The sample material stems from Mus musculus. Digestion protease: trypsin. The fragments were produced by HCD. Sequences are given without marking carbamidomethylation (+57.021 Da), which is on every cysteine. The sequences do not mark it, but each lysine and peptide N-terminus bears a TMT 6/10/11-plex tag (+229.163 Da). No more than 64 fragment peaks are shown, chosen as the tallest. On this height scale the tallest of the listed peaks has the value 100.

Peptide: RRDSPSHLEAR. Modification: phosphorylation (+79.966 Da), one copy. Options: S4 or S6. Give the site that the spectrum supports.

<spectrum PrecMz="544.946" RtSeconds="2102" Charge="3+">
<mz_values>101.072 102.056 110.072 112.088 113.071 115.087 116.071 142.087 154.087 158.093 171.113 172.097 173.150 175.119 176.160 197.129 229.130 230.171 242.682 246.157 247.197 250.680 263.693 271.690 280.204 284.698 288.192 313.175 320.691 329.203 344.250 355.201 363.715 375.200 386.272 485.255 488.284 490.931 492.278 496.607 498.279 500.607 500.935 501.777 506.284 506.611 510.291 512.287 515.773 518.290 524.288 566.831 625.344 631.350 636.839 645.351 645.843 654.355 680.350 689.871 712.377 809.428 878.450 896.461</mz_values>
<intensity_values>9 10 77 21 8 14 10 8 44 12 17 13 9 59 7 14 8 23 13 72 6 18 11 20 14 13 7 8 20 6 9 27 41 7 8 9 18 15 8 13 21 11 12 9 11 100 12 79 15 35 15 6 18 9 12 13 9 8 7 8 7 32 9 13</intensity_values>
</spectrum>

The ions y6 at 712.377 and y7 at 809.428 fit S4 and not S6. The site is S4, and the peptide is written RRDS(ph)PSHLEAR.

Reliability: 99%
Peaks accounted for:
175.12: y1 +R
246.16: y2 +A
375.20: y3 +E
488.28: y4 +L
625.34: y5 +H
313.18: y5^2
712.38: y6 +S
809.43: y7 +P
386.27: b1 +R
271.69: b2^2 +R
329.20: b3^2 +D
158.09: y1-NH3
229.13: y2-NH3
878.45: y8-H3PO4
320.69: b3-NH3^2
363.72: b4-H3PO4^2
524.29: b7-H3PO4^2
645.35: b9-H3PO4^2
512.29: prec-H3PO4^3
102.06: E immonium
110.07: H immonium
112.09: R-NH3 immonium
230.17: intact tag